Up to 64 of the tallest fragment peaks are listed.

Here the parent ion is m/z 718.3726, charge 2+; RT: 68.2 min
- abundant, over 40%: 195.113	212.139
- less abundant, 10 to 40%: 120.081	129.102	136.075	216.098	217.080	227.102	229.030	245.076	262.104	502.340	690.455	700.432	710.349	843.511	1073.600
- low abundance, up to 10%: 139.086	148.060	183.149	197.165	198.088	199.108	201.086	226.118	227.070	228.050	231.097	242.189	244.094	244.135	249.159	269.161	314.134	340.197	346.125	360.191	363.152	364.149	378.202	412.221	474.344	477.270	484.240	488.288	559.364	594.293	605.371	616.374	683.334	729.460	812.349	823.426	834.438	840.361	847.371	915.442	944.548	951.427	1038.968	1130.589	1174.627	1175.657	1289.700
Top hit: KLFIGGLNTETNE, 99%
Modified residues: none | Formula: C63H102N16O22 | Intensity explained: 20% | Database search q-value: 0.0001 | Neutral mass: 1434.731 Da
Matched peaks:
120.08  immonium F
148.06  y1
242.19  b2
244.09  y2-H2O
245.08  y2-NH3
262.10  y2
346.13  y3-NH3
363.15  y3
474.34  a4
502.34  b4
559.36  b5
616.37  b6
729.46  b7
843.51  b8
944.55  b9
1073.60  b10
1174.63  b11

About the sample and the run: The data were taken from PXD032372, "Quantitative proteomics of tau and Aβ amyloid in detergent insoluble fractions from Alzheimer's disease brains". Material from Homo sapiens was analysed. Experimental condition: material: frontal cortex; clinical group: Alzheimer's disease. Peptides were produced with Lys-N as the protease. MS2 spectra: HCD, acquired on Orbitrap Eclipse.